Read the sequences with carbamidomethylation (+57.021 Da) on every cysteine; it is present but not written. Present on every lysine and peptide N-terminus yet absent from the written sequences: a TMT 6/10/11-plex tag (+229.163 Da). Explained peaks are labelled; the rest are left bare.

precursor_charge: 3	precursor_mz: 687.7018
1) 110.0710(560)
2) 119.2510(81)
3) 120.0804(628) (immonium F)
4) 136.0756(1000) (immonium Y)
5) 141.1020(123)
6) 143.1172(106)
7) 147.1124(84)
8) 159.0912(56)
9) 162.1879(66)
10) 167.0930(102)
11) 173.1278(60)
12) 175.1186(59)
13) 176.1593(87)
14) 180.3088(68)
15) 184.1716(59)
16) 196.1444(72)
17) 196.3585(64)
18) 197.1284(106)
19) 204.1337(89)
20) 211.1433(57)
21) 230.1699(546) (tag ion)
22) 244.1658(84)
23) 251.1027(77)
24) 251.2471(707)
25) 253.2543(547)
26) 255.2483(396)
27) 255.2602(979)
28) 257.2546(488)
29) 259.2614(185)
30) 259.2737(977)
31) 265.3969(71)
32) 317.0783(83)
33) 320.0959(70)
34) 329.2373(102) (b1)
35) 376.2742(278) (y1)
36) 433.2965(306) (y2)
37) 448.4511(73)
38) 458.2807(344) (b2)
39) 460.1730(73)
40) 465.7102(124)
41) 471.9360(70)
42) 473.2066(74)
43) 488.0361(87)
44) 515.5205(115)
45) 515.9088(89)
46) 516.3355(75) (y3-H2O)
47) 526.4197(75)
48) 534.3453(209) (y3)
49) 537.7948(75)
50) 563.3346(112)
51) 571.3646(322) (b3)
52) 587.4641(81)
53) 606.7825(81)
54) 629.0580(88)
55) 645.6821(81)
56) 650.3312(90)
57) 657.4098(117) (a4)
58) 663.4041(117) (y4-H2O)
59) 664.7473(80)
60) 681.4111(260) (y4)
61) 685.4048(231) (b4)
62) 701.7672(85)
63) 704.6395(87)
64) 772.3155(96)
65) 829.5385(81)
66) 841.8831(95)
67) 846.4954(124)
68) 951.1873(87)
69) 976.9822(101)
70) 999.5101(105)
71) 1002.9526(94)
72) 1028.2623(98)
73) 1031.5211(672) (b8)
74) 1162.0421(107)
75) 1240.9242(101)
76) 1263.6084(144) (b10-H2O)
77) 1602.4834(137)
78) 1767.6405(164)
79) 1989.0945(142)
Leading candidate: VEINSGSDYSVFTGK (99%)
Modified residues: only the fixed ones; Calculated mass: 2060.0832 Da; Precursor error: +0.2 ppm; Share of listed intensity explained: 35%; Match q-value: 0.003; Protein match: C1q-domain-containing protein (c1q, E1UJ66); Residues: 52-66; Species: Mytilus galloprovincialis

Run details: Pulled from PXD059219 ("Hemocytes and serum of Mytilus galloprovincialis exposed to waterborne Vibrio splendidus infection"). The analysed material came from Mytilus galloprovincialis. Hemolymph pools centrifuged into hemocytes and serum; urea/thiourea/CHAPS lysis, acetone precipitation, TCEP/IAA, trypsin digestion; TMT-10plex labelling (5 control, 5 infected), high-pH reversed-phase fractionation into 8 fractions; nanoLC-MS/MS on LTQ-Orbitrap Elite. Experimental condition: run type: fraction series; material: hemocytes; tmt mix: 5 control and 5 Vibrio splendidus infected pools; fraction: high pH fraction 5. Protease for the digest: trypsin. Run on LTQ Orbitrap Elite.